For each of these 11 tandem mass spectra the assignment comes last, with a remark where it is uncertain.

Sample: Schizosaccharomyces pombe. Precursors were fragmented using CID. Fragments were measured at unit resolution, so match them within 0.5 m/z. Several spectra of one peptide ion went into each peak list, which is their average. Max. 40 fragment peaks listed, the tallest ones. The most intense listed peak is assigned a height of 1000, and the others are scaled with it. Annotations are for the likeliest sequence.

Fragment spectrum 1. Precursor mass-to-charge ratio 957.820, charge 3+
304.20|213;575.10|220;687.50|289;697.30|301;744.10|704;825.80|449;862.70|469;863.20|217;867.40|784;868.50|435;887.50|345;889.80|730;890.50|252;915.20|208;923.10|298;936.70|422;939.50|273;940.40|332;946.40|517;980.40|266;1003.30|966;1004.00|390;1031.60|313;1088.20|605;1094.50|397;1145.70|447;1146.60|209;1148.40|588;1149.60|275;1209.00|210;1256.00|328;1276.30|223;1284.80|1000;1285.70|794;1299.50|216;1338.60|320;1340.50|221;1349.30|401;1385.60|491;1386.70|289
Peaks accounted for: y2 +ER = 304.20 | y5 +DYD = 697.30 | y7 +GL = 867.40 | y8 +L = 980.40 | y9 +N = 1094.50 | y11 +YQ = 1385.60 | y14++ +PQI = 862.70 | b10++ = 575.10 | b12++ +PQ = 687.50 | b13++ +I = 744.10 | b14++ +Y = 825.80 | b15++ +Q = 889.80 | b16++ +N = 946.40 | b17++ +L = 1003.30 | b18++ +G = 1031.60 | b19++ +L = 1088.20 | b20++ +D = 1145.70 | b22++ +YD = 1284.80 | b23++ +E = 1349.30 | b23-H2O++ or b23-NH3++ = 1340.50 | y7 13C = 868.50
Top candidate: VLHRPEVGM[+15.9949]LPQIYQNLGLDYDER (confidence 0.99)
From protein: Prohibitin-1 (phb1, Q9P7H3)
Position in protein: 93-116

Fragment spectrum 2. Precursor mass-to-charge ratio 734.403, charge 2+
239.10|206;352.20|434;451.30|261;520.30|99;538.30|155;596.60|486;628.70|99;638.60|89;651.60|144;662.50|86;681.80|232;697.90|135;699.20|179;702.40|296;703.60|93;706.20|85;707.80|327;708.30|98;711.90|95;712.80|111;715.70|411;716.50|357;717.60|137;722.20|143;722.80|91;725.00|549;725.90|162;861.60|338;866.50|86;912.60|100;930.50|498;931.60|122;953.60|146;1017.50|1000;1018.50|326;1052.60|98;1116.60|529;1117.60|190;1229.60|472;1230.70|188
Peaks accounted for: y10 = 930.50 | y11 +S = 1017.50 | y12 +V = 1116.60 | y13 +L = 1229.60 | b2 +TH = 239.10 | b3 +L = 352.20 | b4 +V = 451.30 | b5 +S = 538.30 | b5-H2O = 520.30 | prec-H2O++ = 725.00 | y10 13C = 931.60 | y11 13C = 1018.50 | y12 13C = 1117.60 | y13 13C = 1230.70
Top candidate: THLVSPAM[+15.9949]AAAAAIK (confidence 0.90)
From protein: 3-isopropylmalate dehydratase (leu2, O14289)
Position in protein: 455-469

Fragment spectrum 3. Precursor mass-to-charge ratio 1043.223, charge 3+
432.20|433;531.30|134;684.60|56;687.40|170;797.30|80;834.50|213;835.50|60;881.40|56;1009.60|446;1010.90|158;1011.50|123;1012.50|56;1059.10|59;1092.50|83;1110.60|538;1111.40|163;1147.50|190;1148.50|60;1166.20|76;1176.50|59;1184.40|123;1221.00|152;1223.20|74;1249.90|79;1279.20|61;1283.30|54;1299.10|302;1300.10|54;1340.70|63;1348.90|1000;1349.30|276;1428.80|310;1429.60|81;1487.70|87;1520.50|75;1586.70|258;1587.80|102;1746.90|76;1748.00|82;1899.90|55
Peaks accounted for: y3 +C[+57.0215]PR = 432.20 | y4 +V = 531.30 | y6 +GV = 687.40 | y7 +F = 834.50 | y19++ = 1009.60 | y20++ +V = 1059.10 | y22++ +DV = 1166.20 | y24++ +LL = 1279.20 | b7 = 797.30 | b9 +DV = 1011.50 | b10 +V = 1110.60 | b22++ = 1147.50 | b23++ +F = 1221.00 | b24++ +G = 1249.90 | b25++ +V = 1299.10 | b26++ +V = 1348.90 | b27++ +C[+57.0215] = 1428.80 | b10-H2O = 1092.50 | y7 13C = 835.50 | b10 13C = 1111.40
Top candidate: TQDLLLLDVVPLSLGVAM[+15.9949]EGNVFGVVC[+57.0215]PR (confidence 0.90)
From protein: Ribosome-associated molecular chaperone sks2 (sks2, Q10284)
Position in protein: 391-419

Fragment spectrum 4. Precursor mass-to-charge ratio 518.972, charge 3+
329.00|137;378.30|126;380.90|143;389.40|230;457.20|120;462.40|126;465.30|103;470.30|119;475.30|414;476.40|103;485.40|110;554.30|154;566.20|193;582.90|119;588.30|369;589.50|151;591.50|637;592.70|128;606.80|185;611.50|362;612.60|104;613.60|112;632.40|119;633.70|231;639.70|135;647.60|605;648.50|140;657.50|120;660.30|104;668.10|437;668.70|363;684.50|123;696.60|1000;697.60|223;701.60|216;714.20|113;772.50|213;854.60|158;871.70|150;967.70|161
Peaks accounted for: y4 = 475.30 | y5 +I = 588.30 | y6 +L = 701.60 | y7 +A = 772.50 | y8 +V = 871.70 | y11++ +NHV = 611.50 | y12++ +L = 668.10 | y13++ +G = 696.60 | b6 = 684.50 | b8 +VA = 854.60 | b9 +L = 967.70 | y4 13C = 476.40
Top candidate: YGLNHVVALIEAKK (confidence 0.99)
From protein: Large ribosomal subunit protein eL8 (rpl8, O13672)
Position in protein: 134-147

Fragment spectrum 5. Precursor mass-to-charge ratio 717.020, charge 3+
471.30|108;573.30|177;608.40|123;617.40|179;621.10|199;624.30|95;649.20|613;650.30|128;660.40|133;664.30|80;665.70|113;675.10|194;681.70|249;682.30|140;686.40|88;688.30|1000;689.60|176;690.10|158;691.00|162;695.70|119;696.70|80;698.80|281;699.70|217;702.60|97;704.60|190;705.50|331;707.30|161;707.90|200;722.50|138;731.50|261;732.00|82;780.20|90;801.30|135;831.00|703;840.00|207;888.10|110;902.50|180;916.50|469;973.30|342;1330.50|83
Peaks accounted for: y5 = 573.30 | y6 +D = 688.30 | y7 +I = 801.30 | y8 +T = 902.50 | y9 +A = 973.30 | y11++ +PY = 617.40 | y12++ +Y = 698.80 | y15++ +PAN = 840.00 | b5 = 471.30 | b9 = 916.50 | b12++ +PYA = 624.30 | b13++ +T = 675.10 | b14++ +I = 731.50 | y11-H2O++ = 608.40 | y15-H2O++ = 831.00 | y16-H2O++ = 888.10 | b14-H2O++ = 722.50
Top candidate: SVLGNPANYPYATIDPEEAK (confidence 0.90)
From protein: Obg-like ATPase 1 (SPAC27E2.03c, O13998)
Position in protein: 43-62

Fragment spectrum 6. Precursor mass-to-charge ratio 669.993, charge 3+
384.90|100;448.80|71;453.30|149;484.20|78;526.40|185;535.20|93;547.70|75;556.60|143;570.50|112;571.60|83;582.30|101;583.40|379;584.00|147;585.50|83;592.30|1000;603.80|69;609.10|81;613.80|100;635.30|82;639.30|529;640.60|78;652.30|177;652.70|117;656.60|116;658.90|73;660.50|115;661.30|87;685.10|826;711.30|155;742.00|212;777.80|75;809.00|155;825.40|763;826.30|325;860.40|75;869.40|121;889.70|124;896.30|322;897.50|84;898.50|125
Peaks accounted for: y3 +YDR = 453.30 | y4 +E = 582.30 | y5 +E = 711.30 | y7 +GQ = 896.30 | y7++ = 448.80 | y8++ +A = 484.20 | y9++ +T = 535.20 | y10++ +D = 592.30 | y11++ +W = 685.10 | y12++ +L = 742.00 | y13++ +A = 777.80 | y15++ +EL = 898.50 | b5 = 526.40 | b6 +L = 639.30 | b7 +W = 825.40 | b11++ = 585.50 | b15++ = 860.40 | y10-H2O++ = 583.40 | b10-H2O++ = 547.70 | b12-H2O++ = 640.60 | b7 13C = 826.30
Top candidate: VIELALWDTAGQEEYDR (confidence 0.99)
From protein: GTP-binding protein rho4 (rho4, Q874R1)
Position in protein: 63-79

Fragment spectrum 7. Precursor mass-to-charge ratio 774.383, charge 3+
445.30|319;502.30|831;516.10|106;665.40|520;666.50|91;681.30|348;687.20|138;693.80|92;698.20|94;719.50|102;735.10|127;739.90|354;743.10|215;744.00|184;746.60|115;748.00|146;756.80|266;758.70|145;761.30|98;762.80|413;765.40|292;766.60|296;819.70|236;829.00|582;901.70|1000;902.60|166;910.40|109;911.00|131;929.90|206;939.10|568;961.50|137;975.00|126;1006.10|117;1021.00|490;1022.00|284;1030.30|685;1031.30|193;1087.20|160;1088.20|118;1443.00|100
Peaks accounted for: y4 = 445.30 | y5 +G = 502.30 | y6 +Y = 665.40 | y7 +T = 766.60 | y18++ = 1030.30 | b14++ = 829.00 | b15++ +Y = 910.40 | b16++ +G = 939.10 | b15-H2O++ = 901.70 | y6 13C = 666.50
Top candidate: YVPTVFENYITDITYGPNSK (confidence 0.90)
From protein: GTP-binding protein rho4 (rho4, Q874R1)
Position in protein: 43-62

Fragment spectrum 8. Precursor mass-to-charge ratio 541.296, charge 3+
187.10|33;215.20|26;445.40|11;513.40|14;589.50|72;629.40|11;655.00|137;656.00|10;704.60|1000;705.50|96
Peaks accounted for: y11++ = 589.50 | y12++ +M = 655.00 | y13++ +V = 704.60 | b2 +TI = 215.20 | a2 = 187.10
Top candidate: TIVMGASFRNVGEIK (confidence 0.60)

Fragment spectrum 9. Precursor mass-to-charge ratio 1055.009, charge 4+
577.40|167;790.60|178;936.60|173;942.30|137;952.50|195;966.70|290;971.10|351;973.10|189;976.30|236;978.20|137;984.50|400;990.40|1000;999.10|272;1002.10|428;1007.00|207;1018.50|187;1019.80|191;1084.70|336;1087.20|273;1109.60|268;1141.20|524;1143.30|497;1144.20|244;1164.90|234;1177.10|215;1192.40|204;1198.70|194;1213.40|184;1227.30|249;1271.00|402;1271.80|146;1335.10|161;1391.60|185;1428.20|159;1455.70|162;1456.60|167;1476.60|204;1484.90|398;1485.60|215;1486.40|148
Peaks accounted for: y5 = 577.40 | y8 +IFV = 936.60 | y19++ = 1084.70 | y20++ +L = 1141.20 | y22++ +TA = 1227.30 | y23++ +S = 1271.00 | y24++ +E = 1335.10 | y26+++ +GQ = 952.50 | y27++ +G = 1456.60 | y27+++ = 971.10 | y28++ +G = 1484.90 | y28+++ = 990.40 | y33+++ = 1143.30 | y34+++ +F = 1192.40 | b9-NH3 = 1018.50
Top candidate: YFGQFFSTGTLGGGQESTALTAM[+15.9949]TSFVHHGM[+15.9949]IFVPLGYK (confidence 0.90)
From protein: P25 protein (obr1, P30821)
Position in protein: 110-148

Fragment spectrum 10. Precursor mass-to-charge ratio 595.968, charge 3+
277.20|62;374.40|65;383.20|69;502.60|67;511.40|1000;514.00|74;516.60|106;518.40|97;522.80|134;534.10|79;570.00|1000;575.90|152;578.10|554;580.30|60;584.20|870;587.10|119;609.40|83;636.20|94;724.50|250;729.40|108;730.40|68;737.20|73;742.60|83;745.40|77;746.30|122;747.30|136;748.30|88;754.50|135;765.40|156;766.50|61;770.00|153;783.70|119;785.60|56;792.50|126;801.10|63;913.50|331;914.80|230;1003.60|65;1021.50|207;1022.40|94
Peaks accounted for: y5 = 609.40 | y6 +D = 724.50 | y9 +PSL = 1021.50 | y9++ = 511.40 | y10++ +E = 575.90 | y14++ = 792.50 | b6 = 636.20 | b7 +E = 765.40 | b7++ = 383.20 | b14++ = 770.00 | y9-H2O = 1003.60 | b7-H2O = 747.30 | b10-H2O++ = 522.80 | b11-H2O++ = 580.30 | b7 13C = 766.50 | y9 13C = 1022.40
Top candidate: TTTANFEPSLDYVVTK (confidence 0.90)
From protein: Carbamoyl phosphate synthase arginine-specific large chain, mitochondrial (arg4, O94313)
Position in protein: 418-433

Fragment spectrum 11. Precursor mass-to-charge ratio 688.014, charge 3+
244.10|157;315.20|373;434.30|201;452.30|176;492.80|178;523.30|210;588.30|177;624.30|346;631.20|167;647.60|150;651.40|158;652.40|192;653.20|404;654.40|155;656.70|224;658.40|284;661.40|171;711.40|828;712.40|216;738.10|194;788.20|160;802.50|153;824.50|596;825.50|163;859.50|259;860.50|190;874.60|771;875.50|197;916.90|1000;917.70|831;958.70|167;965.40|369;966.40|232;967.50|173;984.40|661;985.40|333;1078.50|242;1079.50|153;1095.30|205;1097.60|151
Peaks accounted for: y3 +PAK = 315.20 | y4 +H = 452.30 | y5 +A = 523.30 | y6 +T = 624.30 | y7 +S = 711.40 | y8 +L = 824.50 | y9 +C[+57.0215] = 984.40 | y9++ = 492.80 | y10 +I = 1097.60 | y11++ +Y = 631.20 | y13++ +IT = 738.10 | y15++ +QD = 859.50 | y16++ +D = 916.90 | b5 = 588.30 | b7 +IT = 802.50 | b8 +Y = 965.40 | b9 +I = 1078.50 | b15++ = 874.60 | b17++ +PA = 958.70 | y4-H2O = 434.30 | y7 13C = 712.40 | y8 13C = 825.50 | b8 13C = 966.40 | y9 13C = 985.40 | b9 13C = 1079.50
Top candidate: TKDQDITYIC[+57.0215]LSTAHPAK (confidence 0.99)
From protein: Threonine synthase (thrc, Q42598)
Position in protein: 437-454